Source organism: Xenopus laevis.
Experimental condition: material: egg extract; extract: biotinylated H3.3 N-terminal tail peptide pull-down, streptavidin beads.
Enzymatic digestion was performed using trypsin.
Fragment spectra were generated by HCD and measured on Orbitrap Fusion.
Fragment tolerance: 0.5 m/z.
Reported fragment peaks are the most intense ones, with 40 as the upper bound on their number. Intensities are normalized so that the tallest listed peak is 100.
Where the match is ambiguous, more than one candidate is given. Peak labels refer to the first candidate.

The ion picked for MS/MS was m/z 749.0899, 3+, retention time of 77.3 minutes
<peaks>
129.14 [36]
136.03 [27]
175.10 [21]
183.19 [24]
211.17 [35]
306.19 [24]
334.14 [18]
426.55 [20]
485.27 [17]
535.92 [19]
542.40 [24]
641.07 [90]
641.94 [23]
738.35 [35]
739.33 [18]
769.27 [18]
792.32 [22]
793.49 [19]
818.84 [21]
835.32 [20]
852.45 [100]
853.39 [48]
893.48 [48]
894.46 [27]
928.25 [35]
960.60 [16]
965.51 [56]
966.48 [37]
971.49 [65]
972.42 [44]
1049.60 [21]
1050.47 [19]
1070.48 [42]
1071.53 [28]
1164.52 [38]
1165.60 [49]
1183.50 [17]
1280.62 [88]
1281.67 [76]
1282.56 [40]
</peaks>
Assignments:
129.14: y1-H2O
426.55: b9^2+
485.27: b5
535.92: y10^2+
542.40: b6
641.07: y12^2+
738.35: b8
739.33: b8 13C
835.32: b9-NH3
852.45: b9 or y16^2+
965.51: b10
966.48: b10 13C
971.49: y9
972.42: y9 13C
1070.48: y10
1071.53: y10 13C
1183.50: y11
1280.62: y12
1281.67: y12 13C
Leading candidate: KEGGLGPVNIPLVSDLTHSIAK
P(correct): 0.99
Modified residues: none
Molecular formula: C100H169N27O31
Explained intensity: 58%
Cleavages seen: 8 of 21